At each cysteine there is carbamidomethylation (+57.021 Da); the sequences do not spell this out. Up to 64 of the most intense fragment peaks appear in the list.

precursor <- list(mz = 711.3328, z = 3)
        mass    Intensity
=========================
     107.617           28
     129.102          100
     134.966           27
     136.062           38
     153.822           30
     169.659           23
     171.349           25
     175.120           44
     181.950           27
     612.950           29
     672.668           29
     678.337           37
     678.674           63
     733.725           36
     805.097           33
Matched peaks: nothing assigned
Top hit: unassigned
Observed mass: 2130.977 Da

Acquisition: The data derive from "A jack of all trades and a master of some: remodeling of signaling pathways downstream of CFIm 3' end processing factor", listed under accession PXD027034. The sample was obtained from Homo sapiens. Sample details: material: cultured cells (cell line). The mass spectrometer used for acquisition was Q Exactive HF.